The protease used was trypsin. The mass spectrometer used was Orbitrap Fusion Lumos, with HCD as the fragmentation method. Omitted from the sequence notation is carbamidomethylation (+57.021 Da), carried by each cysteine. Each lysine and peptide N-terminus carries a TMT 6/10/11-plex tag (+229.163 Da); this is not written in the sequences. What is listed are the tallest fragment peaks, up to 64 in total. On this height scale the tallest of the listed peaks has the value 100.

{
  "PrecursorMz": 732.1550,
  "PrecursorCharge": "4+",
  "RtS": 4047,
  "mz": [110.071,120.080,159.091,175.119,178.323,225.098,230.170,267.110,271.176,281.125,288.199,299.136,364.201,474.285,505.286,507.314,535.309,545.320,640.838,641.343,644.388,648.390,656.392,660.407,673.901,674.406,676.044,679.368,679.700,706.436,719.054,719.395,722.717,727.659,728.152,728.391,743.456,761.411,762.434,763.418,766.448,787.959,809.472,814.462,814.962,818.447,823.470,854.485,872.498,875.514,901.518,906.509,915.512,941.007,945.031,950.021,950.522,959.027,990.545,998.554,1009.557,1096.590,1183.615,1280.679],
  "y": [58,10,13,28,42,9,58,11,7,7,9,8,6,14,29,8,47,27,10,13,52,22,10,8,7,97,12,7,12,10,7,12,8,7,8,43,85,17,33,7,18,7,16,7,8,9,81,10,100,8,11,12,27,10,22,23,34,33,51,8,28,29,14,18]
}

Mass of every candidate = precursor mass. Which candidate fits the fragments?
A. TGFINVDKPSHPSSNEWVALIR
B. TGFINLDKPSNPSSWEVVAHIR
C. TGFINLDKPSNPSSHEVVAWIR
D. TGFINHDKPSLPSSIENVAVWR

Select C (TGFINLDKPSNPSSHEVVAWIR). b and y ion matches: 5 for A, 18 for B, 25 for C and 4 for D.

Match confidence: very strong, 99%
Marked peaks: 175.119 is y1, 288.199 is y2, 474.285 is y3, 545.320 is y4, 644.388 is y5, 743.456 is y6, 872.498 is y7, 1009.557 is y8, 505.286 is y8^2+, 1096.590 is y9, 1183.615 is y10, 1280.679 is y11, 640.838 is y11^2+, 535.309 is b3, 648.390 is b4, 762.434 is b5, 875.514 is b6, 990.545 is b7, 674.406 is b8^2+, 766.448 is b10^2+, 823.470 is b11^2+, 915.512 is b13^2+, 959.027 is b14^2+, 728.391 is b16^3+, 761.411 is b17^3+, 271.176 is y2-17, 854.485 is y7-18, 814.462 is b11-18^2+, 814.962 is b11-17^2+, 906.509 is b13-18^2+, 950.021 is b14-18^2+, 950.522 is b14-17^2+, 507.314 is a3, 727.659 is precursor-18^4+, 225.098 is internal SH, 267.110 is internal HE, 281.125 is internal PSN-18, 299.136 is internal PSN, 656.392 is internal KPSN, 110.071 is immonium H, 120.080 is immonium F, 159.091 is immonium W, 230.170 is whole tag, 641.343 is y11^2+ 13C